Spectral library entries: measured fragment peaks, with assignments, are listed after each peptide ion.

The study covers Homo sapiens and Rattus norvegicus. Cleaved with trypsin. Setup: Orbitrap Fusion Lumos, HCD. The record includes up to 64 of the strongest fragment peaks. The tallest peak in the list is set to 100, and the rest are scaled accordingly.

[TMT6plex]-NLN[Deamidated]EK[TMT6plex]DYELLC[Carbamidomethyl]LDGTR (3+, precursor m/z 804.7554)
230.172,100.0 "intact tag"
333.190,60.9 "y3"
557.353,45.3
343.256,43.1
315.261,24.5
175.120,22.6 "y1"
442.326,19.5
572.328,18.5 "b3"
376.278,18.4
733.387,17.2 "b8++"
344.215,15.1 "b1"
1052.590,14.8
587.333,14.7 "b6++"
594.386,13.9
447.316,13.4
686.397,13.4
178.339,11.0
1167.616,11.0
158.093,10.8 "y1-NH3"
824.477,9.8
254.127,8.7
188.161,8.6
173.151,8.3
186.154,8.2
1239.613,7.8 "y10"
719.391,6.6
414.330,6.3
460.336,5.7
176.161,5.7
1015.551,5.7
246.129,5.6
723.429,5.6
923.548,5.5
457.300,5.4 "b2"
316.220,5.2 "a1"
947.503,5.0 "y8"
718.399,4.8
789.929,4.8 "b9++"
659.407,4.6
133.044,4.6 "imm(C(cam))"
1454.815,4.5
785.466,4.4
1453.811,4.4
136.077,4.4 "imm(Y)"
274.124,4.2
1451.812,4.0
834.419,3.9 "y7"
701.372,3.8 "b4"
721.335,3.8 "y6"
298.153,3.8
175.158,3.8
429.305,3.7 "a2"
886.513,3.7
316.164,3.6 "y3-NH3"
431.192,3.5 "y4-NH3"
448.219,3.5 "y4"
245.078,3.5
1016.541,3.4
1450.810,3.3
229.168,3.3
1354.641,3.3 "y11"
344.147,3.2
159.077,3.2
1019.543,3.1
Reliability: near certain, 99%

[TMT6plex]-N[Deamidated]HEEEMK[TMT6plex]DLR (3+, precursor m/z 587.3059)
230.172,100.0 "intact tag"
288.205,71.3 "y2"
508.300,51.5
1018.543,41.0
175.120,33.4 "y1"
499.308,28.2
359.215,27.3
1016.538,21.7
736.862,21.5 "b8++"
345.200,19.6 "b1"
393.236,19.2
1019.624,17.1
537.302,16.5
248.182,16.5
674.361,16.0
376.278,13.6
1015.536,13.1
696.342,12.9
352.254,12.3
803.401,11.1
110.072,10.1 "imm(H)"
178.336,9.8
331.220,8.7
708.365,8.5 "y9++"
1318.601,8.4
756.405,8.0
273.214,7.6
482.260,7.5 "b2"
884.461,7.5
178.054,7.2
477.327,7.2
577.829,7.1
815.398,6.9
102.056,6.9 "imm(E)"
271.178,6.7 "y2-NH3"
1014.540,6.7
199.182,6.7
247.198,6.4
155.127,6.3
173.151,6.3
470.317,6.1
560.327,6.1
158.093,6.0 "y1-NH3"
802.400,6.0
330.273,5.6
229.156,5.5
272.137,5.5
1000.524,5.5
700.414,5.4
516.346,5.4
1017.617,5.2
869.391,5.2 "b5"
1451.676,5.0
611.302,5.0 "b3"
301.209,4.9
188.161,4.9
1020.561,4.9
136.077,4.7
793.426,4.7
663.286,4.7
290.148,4.5
178.343,4.4
643.321,4.4
217.083,4.4
Reliability: near certain, 99%

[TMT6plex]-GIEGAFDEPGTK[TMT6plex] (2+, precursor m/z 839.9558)
230.172,100.0 "intact tag"
631.402,63.5 "y4"
919.479,55.5 "b7"
287.193,37.1 "b1"
376.278,34.0 "y1"
372.283,29.1 "a2"
529.322,25.9 "b3"
657.382,22.6 "b5"
586.344,22.1 "b4"
400.278,22.0 "b2"
629.386,17.2 "a5"
1048.522,16.9 "b8"
760.446,13.6 "y5"
188.161,13.4
474.272,13.1
742.434,12.5 "y5-H2O"
501.327,10.5 "a3"
447.316,9.9
804.451,9.3 "b6"
330.114,8.9
176.161,8.8
1521.790,8.8
259.198,8.5 "a1"
1020.528,8.3 "a8"
477.327,8.2 "y2"
534.349,7.9 "y3"
312.103,6.6
530.353,6.2
776.455,6.0 "a6"
383.141,5.5
120.082,5.1 "imm(F)"
875.473,5.0 "y6"
215.087,4.6
585.306,3.8
158.137,3.8
263.104,3.7 "internal FD"
268.131,3.7
1150.604,3.7 "y9"
601.392,3.7
159.078,3.6 "internal GT"
178.341,3.6
213.088,3.6
229.168,3.5
313.245,3.5
613.390,3.3 "y4-H2O"
847.491,3.2
473.275,3.0
248.183,3.0
377.219,2.9
355.146,2.9
201.088,2.8
219.149,2.7
1503.770,2.7
402.238,2.7
185.093,2.7
433.299,2.6
487.311,2.5
918.476,2.5
558.349,2.5 "a4"
186.154,2.4
258.110,2.4 "internal EGA"
173.150,2.3
386.263,2.3
296.126,2.3
Reliability: near certain, 99%

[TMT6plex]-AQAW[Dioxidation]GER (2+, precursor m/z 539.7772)
230.172,100.0 "intact tag"
921.427,94.8
175.120,91.4 "y1"
562.229,91.0 "y4-NH3"
923.437,83.7
474.244,75.6
517.334,64.3
429.269,48.6 "b2"
920.429,38.9
301.209,34.2 "b1"
174.056,31.9
500.307,31.1 "b3"
158.094,29.6 "y1-NH3"
775.399,26.3 "b5"
718.378,25.2 "b4"
273.214,24.0 "a1"
477.328,23.5
849.391,23.5
248.183,22.7
871.407,20.0
876.448,18.8 "a6"
778.353,18.5 "y6"
359.215,18.1
588.324,16.0
112.088,15.3 "imm(R-NH3)"
690.382,14.9 "a4"
370.193,14.4
301.060,14.2
650.293,14.1 "y5"
361.186,13.7 "y3"
472.312,13.3 "a3"
496.275,13.2
906.411,12.9
605.387,12.7
102.056,12.5 "imm(E)"
904.444,12.0 "b6"
116.071,11.8
376.278,11.7
326.148,11.7
269.127,11.1
213.067,9.8
115.087,9.7
226.120,9.6
344.159,9.5 "y3-NH3"
401.274,9.3 "a2"
676.425,9.0
110.072,9.0
200.105,9.0
187.073,9.0
300.064,8.7
903.402,8.7
188.161,8.3
571.297,8.2
202.051,8.1
101.072,8.0 "imm(Q)"
761.327,7.6 "y6-NH3"
299.064,7.1
588.360,7.1
186.154,7.1
530.777,7.0 "precursor-H2O++"
259.074,6.8
287.137,6.8 "y2-NH3"
159.078,6.7
699.357,6.7
Reliability: very likely, 90%

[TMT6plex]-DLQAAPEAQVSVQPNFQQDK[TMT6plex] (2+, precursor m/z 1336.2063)
586.344,100.0 "b3"
657.381,77.2 "b4"
345.199,56.3 "b1"
728.419,56.0 "b5"
230.172,48.2 "intact tag"
376.278,45.0 "y1"
458.284,35.9 "b2"
1105.591,32.3 "y7"
558.349,20.1 "a3"
629.386,19.9 "a4"
430.289,17.6 "a2"
426.201,17.1 "internal PEAQ"
298.142,15.5 "internal APE"
619.365,13.4 "y3"
700.424,11.4 "a5"
954.516,11.4 "b7"
491.306,11.0 "y2"
227.104,11.0 "internal PE"
273.214,10.6
475.311,9.5
212.104,8.9 "internal PN"
894.494,8.1 "y5"
1153.613,8.0 "b9"
315.168,8.0 "internal QVS"
747.424,7.5 "y4"
1025.553,7.4 "b8"
525.270,7.1 "internal PEAQV"
1216.625,6.9 "y8-NH3"
359.174,6.0 "internal PNF"
323.137,5.5
1088.566,5.4 "y7-NH3"
200.104,5.0 "internal QA"
730.396,4.3 "y4-NH3"
1008.536,4.2 "y6"
487.233,4.2 "internal QPNF"
199.109,3.9 "internal PE-CO"
602.338,3.9 "y3-NH3"
585.337,3.8
442.211,3.7
926.521,3.6 "a7"
730.322,3.5 "internal PNFQQD"
1419.753,3.3 "y10"
188.161,3.3
186.154,3.2
594.293,3.1
497.274,3.1
470.206,3.1
497.240,2.9
1252.678,2.8 "b10"
656.380,2.7
247.198,2.6
612.302,2.6 "internal PEAQVS"
1339.715,2.5 "b11"
173.151,2.5
1042.580,2.5
711.395,2.4 "b5-NH3"
299.173,2.4 "internal AQV"
398.206,2.3
1215.636,2.3 "y8-H2O"
991.508,2.2 "y6-NH3"
997.560,2.2 "a8"
640.352,2.2 "b4-NH3"
234.125,2.1
376.200,2.1
Reliability: near certain, 99%